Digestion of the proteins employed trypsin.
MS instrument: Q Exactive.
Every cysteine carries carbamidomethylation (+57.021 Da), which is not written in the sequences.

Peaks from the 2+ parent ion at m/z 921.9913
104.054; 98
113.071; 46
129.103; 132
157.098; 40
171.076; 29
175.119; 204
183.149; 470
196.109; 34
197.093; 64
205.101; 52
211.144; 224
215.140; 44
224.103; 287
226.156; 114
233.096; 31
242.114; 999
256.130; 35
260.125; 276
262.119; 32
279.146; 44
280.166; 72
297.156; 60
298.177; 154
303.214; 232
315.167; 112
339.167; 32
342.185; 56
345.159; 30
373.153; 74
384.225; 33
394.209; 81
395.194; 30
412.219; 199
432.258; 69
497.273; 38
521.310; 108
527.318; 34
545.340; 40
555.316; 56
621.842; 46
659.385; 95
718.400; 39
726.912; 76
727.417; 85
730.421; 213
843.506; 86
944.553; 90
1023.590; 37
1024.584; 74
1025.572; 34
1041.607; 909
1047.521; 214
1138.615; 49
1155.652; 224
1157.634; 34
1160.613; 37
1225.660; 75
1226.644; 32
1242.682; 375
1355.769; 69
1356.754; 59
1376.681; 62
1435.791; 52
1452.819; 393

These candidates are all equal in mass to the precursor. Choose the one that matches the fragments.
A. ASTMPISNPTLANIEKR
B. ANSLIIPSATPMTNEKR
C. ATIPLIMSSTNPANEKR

Final answer: A, ASTMPISNPTLANIEKR. How many b and y ions does each candidate match? 17 for A, 4 for B and 4 for C.

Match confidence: near certain
Peak assignments: M immonium at 104.05, y1 at 175.12, int PI-CO at 183.15, int TM-CO at 205.10, int PI at 211.14, int TL at 215.14, int TM at 233.10, b3-H2O at 242.11, b3 at 260.13, int PIS-H2O at 280.17, int ISN-H2O at 297.16, int PIS at 298.18, y2 at 303.21, int ISN at 315.17, int MPI at 342.19, b4-H2O at 373.15, int PISN at 412.22, y3 at 432.26, int PTLAN at 497.27, y9 2+ at 521.31, y4 at 545.34, y11 2+ at 621.84, y5 at 659.39, y13-NH3 2+ at 718.40, y13 2+ at 726.91, y13 2+ 13C at 727.42, y6 at 730.42, y7 at 843.51, y8 at 944.55, y9-H2O at 1023.59, y9-NH3 at 1024.58, y9 at 1041.61, y10-NH3 at 1138.62, y10 at 1155.65, y11-NH3 at 1225.66, y11 at 1242.68, y12 at 1355.77, y13-NH3 at 1435.79, y13 at 1452.82